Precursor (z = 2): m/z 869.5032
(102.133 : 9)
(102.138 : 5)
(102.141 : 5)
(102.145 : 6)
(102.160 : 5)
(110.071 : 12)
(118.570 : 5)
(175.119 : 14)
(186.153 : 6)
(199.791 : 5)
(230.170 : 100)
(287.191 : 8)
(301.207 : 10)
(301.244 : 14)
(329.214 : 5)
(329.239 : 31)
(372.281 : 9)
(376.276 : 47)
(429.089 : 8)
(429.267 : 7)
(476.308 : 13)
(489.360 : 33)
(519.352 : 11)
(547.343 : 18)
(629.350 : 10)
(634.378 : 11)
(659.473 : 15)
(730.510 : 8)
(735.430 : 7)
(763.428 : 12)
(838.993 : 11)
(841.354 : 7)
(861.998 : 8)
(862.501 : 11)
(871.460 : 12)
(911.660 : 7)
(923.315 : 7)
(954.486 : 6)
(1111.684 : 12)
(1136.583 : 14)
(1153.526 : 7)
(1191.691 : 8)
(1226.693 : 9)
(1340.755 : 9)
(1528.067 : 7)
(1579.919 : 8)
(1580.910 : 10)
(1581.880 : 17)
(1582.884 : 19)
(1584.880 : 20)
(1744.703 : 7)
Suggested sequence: [TMT6plex]-VFASEMNAGIIK[TMT6plex] - 0.99
Mods: a TMT 6/10/11-plex tag on the N-terminus and a TMT 6/10/11-plex tag on K12
Chemical formula: C73[13C]8H134N16[15N]2O21S
Calculated mass: 1736.9901 Da
Share of listed intensity explained: 50%
Cleavages seen: 10 of 11
Protein: Leucine--tRNA ligase, cytoplasmic (Lars1, Q5PPJ6)
Residues: 798-809
Protein's organism: Rattus norvegicus
Precursor neutral mass: 1736.992 Da
Stretches of unproven order: M6-N7
Assigned peaks: 230.170 [tag ion]; 301.244 [a1]; 329.239 [b1]; 376.276 [y1]; 476.308 [b2]; 489.360 [y2]; 519.352 [a3]; 547.343 [b3]; 634.378 [b4]; 659.473 [y4]; 730.510 [y5]; 735.430 [a5]; 763.428 [b5]; 1136.583 [b9]

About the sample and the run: Sample organism: Rattus norvegicus. Sample conditions: strain: INS-1E; material: cell lysate; medium: Krebs-Ringer bicarbonate HEPES buffer; multiplexed conditions: high glucose 16.7 mM and low glucose 2.5 mM at 5, 30 and 60 min. Proteolytic enzyme: trypsin. The measurements were made on LTQ Orbitrap Elite.